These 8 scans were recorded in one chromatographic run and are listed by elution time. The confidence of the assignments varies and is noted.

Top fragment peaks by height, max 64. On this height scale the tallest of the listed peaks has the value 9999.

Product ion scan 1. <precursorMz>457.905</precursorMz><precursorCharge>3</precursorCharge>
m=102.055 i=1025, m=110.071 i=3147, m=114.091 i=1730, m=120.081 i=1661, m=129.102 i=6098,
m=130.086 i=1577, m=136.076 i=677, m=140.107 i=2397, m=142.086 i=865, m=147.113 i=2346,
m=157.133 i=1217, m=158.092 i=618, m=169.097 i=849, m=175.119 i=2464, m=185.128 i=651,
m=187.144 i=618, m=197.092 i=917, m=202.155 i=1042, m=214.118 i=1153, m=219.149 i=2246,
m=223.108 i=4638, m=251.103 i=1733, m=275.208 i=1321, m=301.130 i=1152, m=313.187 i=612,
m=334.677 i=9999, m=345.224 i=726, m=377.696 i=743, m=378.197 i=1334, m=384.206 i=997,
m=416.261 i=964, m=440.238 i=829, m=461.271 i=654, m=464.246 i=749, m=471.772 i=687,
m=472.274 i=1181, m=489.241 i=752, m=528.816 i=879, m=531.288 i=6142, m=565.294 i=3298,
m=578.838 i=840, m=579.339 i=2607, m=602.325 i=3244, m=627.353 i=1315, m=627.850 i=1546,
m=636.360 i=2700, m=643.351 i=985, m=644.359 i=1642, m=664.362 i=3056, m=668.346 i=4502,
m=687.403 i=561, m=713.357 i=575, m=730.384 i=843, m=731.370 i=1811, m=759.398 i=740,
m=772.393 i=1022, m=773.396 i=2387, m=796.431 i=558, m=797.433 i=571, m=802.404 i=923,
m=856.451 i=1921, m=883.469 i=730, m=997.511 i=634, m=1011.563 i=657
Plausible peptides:
- SKYHPDEVGK(+56.03)R (prob. 0.40)
- none of these (prob. 0.60)
Fragment matches: {"110.071": "immonium H", "175.119": "y1", "856.451": "y7", "627.353": "y5-17", "102.055": "immonium E", "416.261": "y3", "759.398": "y6", "136.076": "immonium Y", "158.092": "y1-17"}

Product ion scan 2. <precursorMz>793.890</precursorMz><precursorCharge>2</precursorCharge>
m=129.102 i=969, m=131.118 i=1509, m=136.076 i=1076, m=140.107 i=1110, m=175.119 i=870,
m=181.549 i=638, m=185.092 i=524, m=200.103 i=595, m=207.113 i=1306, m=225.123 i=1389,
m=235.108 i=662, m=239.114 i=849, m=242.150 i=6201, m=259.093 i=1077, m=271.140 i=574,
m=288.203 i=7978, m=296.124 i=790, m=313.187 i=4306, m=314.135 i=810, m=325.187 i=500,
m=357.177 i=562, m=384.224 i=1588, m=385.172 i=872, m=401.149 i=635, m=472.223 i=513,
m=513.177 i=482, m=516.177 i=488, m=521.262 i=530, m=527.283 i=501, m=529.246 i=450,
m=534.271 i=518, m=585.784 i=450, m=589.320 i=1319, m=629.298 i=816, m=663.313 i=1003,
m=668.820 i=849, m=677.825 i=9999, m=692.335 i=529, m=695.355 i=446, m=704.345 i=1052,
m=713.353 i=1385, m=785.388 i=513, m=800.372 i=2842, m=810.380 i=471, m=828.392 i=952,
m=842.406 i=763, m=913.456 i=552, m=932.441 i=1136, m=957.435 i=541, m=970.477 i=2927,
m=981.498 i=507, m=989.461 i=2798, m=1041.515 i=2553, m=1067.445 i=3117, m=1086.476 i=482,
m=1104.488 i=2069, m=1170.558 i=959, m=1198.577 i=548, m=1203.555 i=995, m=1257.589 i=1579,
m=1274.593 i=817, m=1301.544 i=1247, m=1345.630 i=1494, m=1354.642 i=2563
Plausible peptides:
- LQAAVDGPMDKK(+56.03)EE (prob. 0.60)
- LQAAVDGPMDK(+56.03)KEE (prob. 0.30)
Localization is not certain.
Fragment matches, assuming the first: {"242.150": "b2", "313.187": "b3", "989.461": "y8", "1104.488": "y9", "384.224": "b4", "1345.630": "y12", "225.123": "b2-17", "589.320": "y4", "932.441": "y7", "259.093": "y2-18", "704.345": "y5", "1203.555": "y10", "1274.593": "y11", "401.149": "int. DGPM", "271.140": "int. QAA", "357.177": "int. AAVD", "472.223": "int. PMDK", "785.388": "int. PMDKK(+56.03)E", "1086.476": "y9-18"}

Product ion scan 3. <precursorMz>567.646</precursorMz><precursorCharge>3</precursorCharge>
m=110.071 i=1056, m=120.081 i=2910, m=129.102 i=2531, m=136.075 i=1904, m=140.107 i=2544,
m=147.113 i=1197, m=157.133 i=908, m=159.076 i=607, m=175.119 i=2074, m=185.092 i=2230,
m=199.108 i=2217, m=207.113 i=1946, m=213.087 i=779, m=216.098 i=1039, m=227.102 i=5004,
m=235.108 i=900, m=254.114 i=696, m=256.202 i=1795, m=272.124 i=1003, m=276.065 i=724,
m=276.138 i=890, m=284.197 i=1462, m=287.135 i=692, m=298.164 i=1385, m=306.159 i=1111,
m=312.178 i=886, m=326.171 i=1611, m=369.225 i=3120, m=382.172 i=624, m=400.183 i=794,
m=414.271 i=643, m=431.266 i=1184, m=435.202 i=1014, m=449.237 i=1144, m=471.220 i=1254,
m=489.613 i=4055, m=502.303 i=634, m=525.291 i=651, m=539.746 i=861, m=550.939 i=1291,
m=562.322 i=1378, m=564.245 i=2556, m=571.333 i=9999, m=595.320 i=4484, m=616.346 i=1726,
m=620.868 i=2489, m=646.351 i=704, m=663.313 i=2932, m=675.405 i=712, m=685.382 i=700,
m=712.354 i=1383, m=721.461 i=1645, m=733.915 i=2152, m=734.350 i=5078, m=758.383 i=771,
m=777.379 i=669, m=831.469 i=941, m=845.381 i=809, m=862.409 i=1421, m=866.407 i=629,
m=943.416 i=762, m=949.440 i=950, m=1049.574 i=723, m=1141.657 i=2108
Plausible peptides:
- FSPEVPGQK(+56.03)ILHHR (prob. 0.85)
- none of these (prob. 0.15)
Backbone bonds with an ion: 9 of 13
Fragment matches: {"571.333": "y9^2", "489.613": "y12^3", "120.081": "immonium F", "620.868": "y10^2", "733.915": "y12^2", "1141.657": "y9", "175.119": "y1", "207.113": "a2", "326.171": "int. PEV", "562.322": "y4", "449.237": "y3", "110.071": "immonium H", "235.108": "b2", "312.178": "y2", "675.405": "y5", "685.382": "y11^2"}

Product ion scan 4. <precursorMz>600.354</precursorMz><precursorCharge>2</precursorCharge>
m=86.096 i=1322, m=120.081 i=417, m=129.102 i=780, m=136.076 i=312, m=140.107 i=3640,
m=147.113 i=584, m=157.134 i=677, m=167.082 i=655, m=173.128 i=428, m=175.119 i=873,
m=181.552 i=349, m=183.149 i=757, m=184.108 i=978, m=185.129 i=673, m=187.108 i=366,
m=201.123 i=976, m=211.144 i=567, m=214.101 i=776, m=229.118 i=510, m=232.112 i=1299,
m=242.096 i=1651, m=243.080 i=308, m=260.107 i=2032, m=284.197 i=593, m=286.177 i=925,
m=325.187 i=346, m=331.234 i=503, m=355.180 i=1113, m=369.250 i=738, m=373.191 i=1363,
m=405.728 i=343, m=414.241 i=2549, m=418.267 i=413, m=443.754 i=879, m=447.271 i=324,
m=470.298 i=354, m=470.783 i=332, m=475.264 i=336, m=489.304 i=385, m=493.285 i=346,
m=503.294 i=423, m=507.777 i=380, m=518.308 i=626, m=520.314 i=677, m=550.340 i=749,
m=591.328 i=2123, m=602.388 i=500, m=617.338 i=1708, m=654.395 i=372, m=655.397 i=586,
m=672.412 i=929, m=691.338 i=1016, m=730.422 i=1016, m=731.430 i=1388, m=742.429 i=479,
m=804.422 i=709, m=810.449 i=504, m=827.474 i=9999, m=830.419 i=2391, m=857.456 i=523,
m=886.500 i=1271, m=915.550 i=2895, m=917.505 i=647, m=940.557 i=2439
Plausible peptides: no peptide assigned

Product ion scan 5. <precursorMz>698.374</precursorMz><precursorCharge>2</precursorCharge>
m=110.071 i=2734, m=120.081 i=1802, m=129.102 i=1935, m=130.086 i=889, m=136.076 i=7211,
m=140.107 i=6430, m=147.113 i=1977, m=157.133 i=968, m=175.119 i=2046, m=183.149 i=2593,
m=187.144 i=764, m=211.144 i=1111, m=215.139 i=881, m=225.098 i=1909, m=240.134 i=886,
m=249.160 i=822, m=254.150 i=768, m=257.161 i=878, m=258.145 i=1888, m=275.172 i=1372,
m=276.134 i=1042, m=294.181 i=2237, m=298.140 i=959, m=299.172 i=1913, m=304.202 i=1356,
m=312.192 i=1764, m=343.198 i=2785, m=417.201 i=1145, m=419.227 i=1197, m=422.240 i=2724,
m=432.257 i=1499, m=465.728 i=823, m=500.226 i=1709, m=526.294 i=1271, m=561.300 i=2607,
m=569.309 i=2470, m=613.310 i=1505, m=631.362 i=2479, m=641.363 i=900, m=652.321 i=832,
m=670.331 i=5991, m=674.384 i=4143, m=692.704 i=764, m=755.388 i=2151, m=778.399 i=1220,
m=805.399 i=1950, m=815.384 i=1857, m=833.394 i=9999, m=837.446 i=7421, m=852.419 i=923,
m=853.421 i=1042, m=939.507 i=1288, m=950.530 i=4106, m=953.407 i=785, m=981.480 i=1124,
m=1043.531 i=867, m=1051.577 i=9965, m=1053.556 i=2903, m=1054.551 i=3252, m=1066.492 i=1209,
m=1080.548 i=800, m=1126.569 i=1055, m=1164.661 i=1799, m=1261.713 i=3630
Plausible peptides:
- TGK(+56.03)NK(+56.03)WFFQK (prob. 0.90)
Backbone bonds with an ion: 7 of 9
Fragment matches: {"1054.551": "y7 M+1", "1053.556": "y7", "343.198": "b3", "422.240": "y3", "569.309": "y4", "755.388": "y5", "147.113": "y1", "129.102": "y1-18", "258.145": "y2-17", "120.081": "immonium F", "275.172": "y2", "939.507": "y6", "641.363": "b5", "130.086": "y1-17", "257.161": "y2-18"}

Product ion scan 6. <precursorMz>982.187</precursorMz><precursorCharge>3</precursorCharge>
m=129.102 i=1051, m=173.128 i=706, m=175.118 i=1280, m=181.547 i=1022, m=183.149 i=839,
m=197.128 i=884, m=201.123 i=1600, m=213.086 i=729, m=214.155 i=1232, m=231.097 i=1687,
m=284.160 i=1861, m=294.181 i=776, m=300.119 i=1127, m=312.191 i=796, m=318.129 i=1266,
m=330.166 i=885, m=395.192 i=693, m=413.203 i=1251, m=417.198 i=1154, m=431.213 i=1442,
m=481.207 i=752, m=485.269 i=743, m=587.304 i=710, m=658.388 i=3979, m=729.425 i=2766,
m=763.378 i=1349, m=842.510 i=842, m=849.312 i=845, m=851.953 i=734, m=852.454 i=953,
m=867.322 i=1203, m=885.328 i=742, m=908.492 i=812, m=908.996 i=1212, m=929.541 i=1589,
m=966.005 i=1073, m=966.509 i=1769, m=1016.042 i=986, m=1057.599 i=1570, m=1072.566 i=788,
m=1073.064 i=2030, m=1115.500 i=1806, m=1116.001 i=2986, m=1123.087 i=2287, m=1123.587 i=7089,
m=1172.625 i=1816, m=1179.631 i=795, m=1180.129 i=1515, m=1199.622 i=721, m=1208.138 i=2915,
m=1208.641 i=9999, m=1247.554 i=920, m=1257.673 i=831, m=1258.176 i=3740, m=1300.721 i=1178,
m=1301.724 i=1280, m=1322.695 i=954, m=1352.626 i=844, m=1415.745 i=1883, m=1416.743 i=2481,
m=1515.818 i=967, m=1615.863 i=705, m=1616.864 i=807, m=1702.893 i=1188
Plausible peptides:
- ISTEVGITNVDLSTVDKDQSIAPK(+56.03)TTR (prob. 0.90)
Backbone bonds with an ion: 19 of 26
Fragment matches: {"658.388": "y5", "1208.138": "y22^2", "729.425": "y6", "1416.743": "y12 M+1", "1123.087": "y20^2", "1415.745": "y12", "284.160": "b3-18", "1172.625": "y10", "966.509": "y17^2 M+1", "201.123": "b2", "929.541": "y8", "1057.599": "y9", "1180.129": "y21^2 M+1", "431.213": "b4", "175.118": "y1", "1301.724": "y11 M+1", "318.129": "int. STE", "413.203": "b4-18", "908.996": "y16^2 M+1", "1702.893": "y15", "1300.721": "y11", "417.198": "int. STEV", "300.119": "int. STE-18", "966.005": "y17^2", "852.454": "y15^2 M+1", "330.166": "int. TEV", "842.510": "y7", "1257.673": "y23^2", "908.492": "y16^2", "1616.864": "y14 M+1", "1179.631": "y21^2", "1072.566": "y19^2", "851.953": "y15^2", "1199.622": "y22-17^2", "587.304": "b6", "173.128": "a2", "1615.863": "y14"}

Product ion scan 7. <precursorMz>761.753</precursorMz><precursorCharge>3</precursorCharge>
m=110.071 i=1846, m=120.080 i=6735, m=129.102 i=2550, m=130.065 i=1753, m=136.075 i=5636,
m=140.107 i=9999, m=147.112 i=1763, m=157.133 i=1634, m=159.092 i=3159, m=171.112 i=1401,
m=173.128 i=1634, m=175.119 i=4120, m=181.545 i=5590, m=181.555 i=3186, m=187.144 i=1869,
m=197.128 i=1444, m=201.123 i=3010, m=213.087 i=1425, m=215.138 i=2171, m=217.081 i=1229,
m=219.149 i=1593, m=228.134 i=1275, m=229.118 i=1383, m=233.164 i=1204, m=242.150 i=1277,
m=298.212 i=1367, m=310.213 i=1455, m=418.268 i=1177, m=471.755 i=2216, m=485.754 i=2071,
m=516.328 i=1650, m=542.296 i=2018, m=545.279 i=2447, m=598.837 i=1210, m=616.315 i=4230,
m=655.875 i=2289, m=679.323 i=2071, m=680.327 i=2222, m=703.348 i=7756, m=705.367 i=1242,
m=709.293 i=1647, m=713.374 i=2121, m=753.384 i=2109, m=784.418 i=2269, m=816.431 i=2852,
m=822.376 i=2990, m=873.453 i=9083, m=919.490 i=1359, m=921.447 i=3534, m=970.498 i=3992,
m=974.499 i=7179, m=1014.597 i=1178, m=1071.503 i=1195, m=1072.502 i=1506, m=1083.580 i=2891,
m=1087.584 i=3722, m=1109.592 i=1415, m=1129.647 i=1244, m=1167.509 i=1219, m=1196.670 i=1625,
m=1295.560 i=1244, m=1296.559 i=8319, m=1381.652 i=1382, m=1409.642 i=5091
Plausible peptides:
- TDAK(+56.03)QK(+56.03)WLLLTGISAQQNR (prob. 0.40)
- none of these (prob. 0.60)
Fragment matches: {"873.453": "y8", "703.348": "y6", "974.499": "y9", "616.315": "y5", "175.119": "y1", "970.498": "b7", "1087.584": "y10", "159.092": "immonium W", "1083.580": "b8", "816.431": "y7", "545.279": "y4", "784.418": "b6", "485.754": "b7^2", "542.296": "b8^2", "1196.670": "b9", "217.081": "b2", "598.837": "b9^2"}

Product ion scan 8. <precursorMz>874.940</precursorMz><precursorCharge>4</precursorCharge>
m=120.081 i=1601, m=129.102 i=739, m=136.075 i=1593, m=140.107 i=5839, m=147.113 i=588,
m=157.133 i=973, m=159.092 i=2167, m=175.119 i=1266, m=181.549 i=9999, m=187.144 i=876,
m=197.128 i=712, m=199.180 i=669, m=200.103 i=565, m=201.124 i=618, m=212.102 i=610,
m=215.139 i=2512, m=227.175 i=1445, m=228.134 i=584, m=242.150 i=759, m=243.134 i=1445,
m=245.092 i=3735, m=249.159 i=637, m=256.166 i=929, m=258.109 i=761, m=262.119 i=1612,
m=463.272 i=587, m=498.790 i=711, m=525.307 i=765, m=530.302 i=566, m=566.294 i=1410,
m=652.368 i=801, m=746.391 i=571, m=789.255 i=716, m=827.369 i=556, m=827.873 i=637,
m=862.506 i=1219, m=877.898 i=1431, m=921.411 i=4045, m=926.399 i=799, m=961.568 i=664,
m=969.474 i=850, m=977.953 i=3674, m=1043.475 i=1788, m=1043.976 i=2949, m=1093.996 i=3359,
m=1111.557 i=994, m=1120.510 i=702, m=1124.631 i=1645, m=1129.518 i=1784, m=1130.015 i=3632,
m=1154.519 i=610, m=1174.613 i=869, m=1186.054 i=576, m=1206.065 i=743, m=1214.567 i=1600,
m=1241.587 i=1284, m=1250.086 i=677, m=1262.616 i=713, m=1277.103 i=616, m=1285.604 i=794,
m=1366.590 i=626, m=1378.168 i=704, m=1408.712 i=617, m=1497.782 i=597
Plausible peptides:
- EIISNLAK(+56.03)AAGLATMISTMRPDIDNMDEYVR with an M+2 precursor (prob. 0.90)
Backbone bonds with an ion: 17 of 30
Fragment matches: {"921.411": "y15^2", "977.953": "y16^2", "1130.015": "y19^2 M+1", "1093.996": "y18^2", "1043.976": "y17^2 M+1", "215.139": "a2", "1043.475": "y17^2", "1129.518": "y19^2", "1124.631": "b11", "1214.567": "y21^2", "136.075": "immonium Y", "227.175": "int. II", "243.134": "b2", "877.898": "y14^2", "566.294": "y4", "175.119": "y1", "256.166": "int. AK(+56.03)", "652.368": "b6-18", "926.399": "y7", "1285.604": "y23^2", "525.307": "b10-18^2", "242.150": "int. AGL", "1206.065": "y21-17^2", "498.790": "b9^2", "1120.510": "y19-18^2", "1250.086": "y22^2", "199.180": "int. II-28", "827.873": "y13^2 M+1", "1366.590": "y11", "201.124": "int. IS", "1277.103": "y23-17^2", "1154.519": "y9", "463.272": "b8^2", "228.134": "int. NL", "1186.054": "y20^2", "200.103": "int. AAG", "827.369": "y13^2"}

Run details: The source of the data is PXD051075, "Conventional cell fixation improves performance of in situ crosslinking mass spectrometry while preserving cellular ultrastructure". Species listed for the study: Escherichia coli and Homo sapiens. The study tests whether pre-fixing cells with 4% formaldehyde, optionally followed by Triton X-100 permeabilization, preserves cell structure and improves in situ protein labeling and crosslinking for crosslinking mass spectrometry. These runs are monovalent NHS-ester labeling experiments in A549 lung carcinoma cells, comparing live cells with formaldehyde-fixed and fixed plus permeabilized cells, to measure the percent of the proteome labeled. Conditions of this sample: strain: A549; material: cells; treatment: 4% formaldehyde fixation; dose: 1 mM labeling reagent; time: 30 min labeling; medium: Ham's F-12K with 10% FBS. Proteolysis: trypsin. Instrument: Orbitrap Eclipse, HCD.